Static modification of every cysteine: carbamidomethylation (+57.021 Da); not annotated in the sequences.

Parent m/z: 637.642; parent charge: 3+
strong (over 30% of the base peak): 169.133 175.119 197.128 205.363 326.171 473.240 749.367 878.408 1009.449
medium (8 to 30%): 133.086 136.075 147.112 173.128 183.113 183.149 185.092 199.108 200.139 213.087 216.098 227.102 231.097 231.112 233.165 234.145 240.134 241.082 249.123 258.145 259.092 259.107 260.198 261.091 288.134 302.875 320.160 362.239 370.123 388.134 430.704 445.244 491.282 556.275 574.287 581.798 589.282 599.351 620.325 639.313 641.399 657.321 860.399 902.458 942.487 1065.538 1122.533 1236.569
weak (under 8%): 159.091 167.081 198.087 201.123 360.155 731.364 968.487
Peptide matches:
1. (+26)-VAEFTTNLMEEEEKSK (prob. 0.90)
Modifications: an acetaldehyde adduct on the N-terminus | Share of listed intensity explained: 61% | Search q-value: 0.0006 | Order not shown by the fragments: V1-A2
Identified fragments:
326.171  b3
169.133  a2
197.128  b2
1009.449  y8
878.408  y7
473.240  b4
749.367  y6
249.123  internal-FT
240.134  internal-EK-H2O
241.082  internal-EE-H2O
147.112  y1
491.282  y4
556.275  b5-H2O
234.145  y2
362.239  y3
860.399  y7-H2O
574.287  b5
216.098  internal-TN
657.321  b6-H2O
445.244  a4
902.458  b8
620.325  y5
259.092  internal-EE
1236.569  y10
231.112  internal-FT-H2O
370.123  internal-EEE-H2O
261.091  internal-ME
1122.533  y9
388.134  internal-EEE
231.097  internal-EE-CO
430.704  y7-H2O 2+
258.145  internal-EK
198.087  internal-TN-H2O

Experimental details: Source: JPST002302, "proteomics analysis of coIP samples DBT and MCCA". Organism(s): Mus musculus. Conditions of this sample: genotype: wild type; treatment: IgG control pull-down. Enzyme used for proteolysis: trypsin. Tandem mass spectra were obtained on Q Exactive by means of HCD fragmentation.